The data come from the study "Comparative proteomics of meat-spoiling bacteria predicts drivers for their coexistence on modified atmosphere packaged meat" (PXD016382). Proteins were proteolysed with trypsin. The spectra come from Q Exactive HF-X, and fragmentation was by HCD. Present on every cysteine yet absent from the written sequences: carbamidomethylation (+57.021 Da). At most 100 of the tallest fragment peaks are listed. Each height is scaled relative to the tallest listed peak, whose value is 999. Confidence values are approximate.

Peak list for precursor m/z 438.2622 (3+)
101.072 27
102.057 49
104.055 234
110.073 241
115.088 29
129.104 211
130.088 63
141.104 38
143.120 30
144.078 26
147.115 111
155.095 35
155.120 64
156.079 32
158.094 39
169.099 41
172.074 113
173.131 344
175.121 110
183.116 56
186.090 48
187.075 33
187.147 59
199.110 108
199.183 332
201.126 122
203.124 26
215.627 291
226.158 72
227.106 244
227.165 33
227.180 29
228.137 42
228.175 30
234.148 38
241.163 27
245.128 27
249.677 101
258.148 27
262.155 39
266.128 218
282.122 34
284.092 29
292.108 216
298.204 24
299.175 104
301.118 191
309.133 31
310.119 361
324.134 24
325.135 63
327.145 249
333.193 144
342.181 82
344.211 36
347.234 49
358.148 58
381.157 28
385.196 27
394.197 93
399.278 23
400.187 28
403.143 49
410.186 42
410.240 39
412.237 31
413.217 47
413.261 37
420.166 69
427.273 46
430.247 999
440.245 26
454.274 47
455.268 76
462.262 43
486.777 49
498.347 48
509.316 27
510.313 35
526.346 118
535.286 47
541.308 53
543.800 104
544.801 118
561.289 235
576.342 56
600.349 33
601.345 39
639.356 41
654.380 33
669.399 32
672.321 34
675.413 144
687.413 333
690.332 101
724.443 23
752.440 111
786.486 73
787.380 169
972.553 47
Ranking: {"IINGEVPKDLSK": "fairly high, 90%"}
Chemical formula: C58H101N15O19; Mass error: +19.0 ppm; Intensity explained: 18%; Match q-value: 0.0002; Observed mass: 1311.765 Da
Fragment matches:
102.057  imm(E)
129.104  y1-H2O
130.088  y1-NH3
147.115  y1
199.183  a2
227.180  b2
234.148  y2
344.211  y6++
347.234  y3
462.262  y4
486.777  y9++
535.286  y10-NH3++
543.800  y10++
600.349  y11++
669.399  y6-H2O
687.413  y6
786.486  y7
972.553  y9
Looks chimeric with: VKNAIPEMPASR, charge 3, m/z 438.25; its peaks: y1 175.121, b2 228.175, y2 262.155, y3 333.193, y4 430.247, b5 526.346, y5 561.289, y6 690.332, b7 752.440